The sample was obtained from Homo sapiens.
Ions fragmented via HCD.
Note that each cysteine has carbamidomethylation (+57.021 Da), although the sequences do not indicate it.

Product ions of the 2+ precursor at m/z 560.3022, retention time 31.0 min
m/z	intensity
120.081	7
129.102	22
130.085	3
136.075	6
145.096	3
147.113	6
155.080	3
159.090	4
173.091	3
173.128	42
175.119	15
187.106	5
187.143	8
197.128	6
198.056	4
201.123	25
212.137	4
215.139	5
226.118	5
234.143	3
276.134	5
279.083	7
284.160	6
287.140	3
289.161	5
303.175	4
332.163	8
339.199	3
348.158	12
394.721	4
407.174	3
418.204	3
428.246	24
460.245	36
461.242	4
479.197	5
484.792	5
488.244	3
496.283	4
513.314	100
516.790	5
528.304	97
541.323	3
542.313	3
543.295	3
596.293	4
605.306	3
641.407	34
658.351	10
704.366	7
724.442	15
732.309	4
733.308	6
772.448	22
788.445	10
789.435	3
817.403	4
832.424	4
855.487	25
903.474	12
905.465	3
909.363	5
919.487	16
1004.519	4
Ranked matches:
  SLMM[+15.9949]KPIQR (confidence 0.60)
  SLM[+15.9949]MKPIQR (confidence 0.40)
Too few site-determining ions to place the modification firmly.
Assignments for the leading candidate: 173.128 (a2), 175.119 (y1), 201.123 (b2), 279.083 (internal MM[+15.9949]), 303.175 (y2), 332.163 (b3), 394.721 (y6^2+), 407.174 (internal MM[+15.9949]K), 428.246 (y7-CH4SO^2+), 460.245 (y7^2+), 479.197 (b4), 496.283 (y4-NH3), 513.314 (y4), 516.790 (y8^2+), 528.304 (prec-CH4SO^2+), 543.295 (b5-CH4SO), 641.407 (y5), 724.442 (y6-CH4SO), 788.445 (y6), 855.487 (y7-CH4SO), 919.487 (y7)